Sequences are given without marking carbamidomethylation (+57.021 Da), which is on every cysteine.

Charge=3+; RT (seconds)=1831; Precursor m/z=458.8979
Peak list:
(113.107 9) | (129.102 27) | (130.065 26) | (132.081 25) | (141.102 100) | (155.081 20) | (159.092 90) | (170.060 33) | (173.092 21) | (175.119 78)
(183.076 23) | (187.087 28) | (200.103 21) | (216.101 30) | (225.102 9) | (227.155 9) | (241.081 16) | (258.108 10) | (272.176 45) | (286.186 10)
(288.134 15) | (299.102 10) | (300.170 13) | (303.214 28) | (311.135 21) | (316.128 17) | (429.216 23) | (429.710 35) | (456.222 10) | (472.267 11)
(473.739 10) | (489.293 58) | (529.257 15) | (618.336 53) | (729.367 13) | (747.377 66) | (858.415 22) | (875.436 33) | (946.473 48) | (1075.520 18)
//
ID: LWEAQEEWKR - near certain
Chemical formula: C63H91N17O18 | Bond coverage: 8 of 9 | Neutral mass: 1373.672 Da
Annotation:
- 159.092: Imm-W
- 175.119: y1
- 200.103: int. AQ
- 258.108: int. QE
- 272.176: a2
- 286.186: y2-NH3
- 288.134: int. WE-CO
- 300.170: b2
- 303.214: y2
- 316.128: int. WE
- 429.216: b3
- 429.710: y6-NH3^2
- 472.267: y3-NH3
- 473.739: y7^2
- 489.293: y3
- 529.257: y8-H2O^2
- 618.336: y4
- 729.367: y5-H2O
- 747.377: y5
- 858.415: y6-NH3
- 875.436: y6
- 946.473: y7
- 1075.520: y8

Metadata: Note that fragmentation was by HCD. Material: synthetic peptides.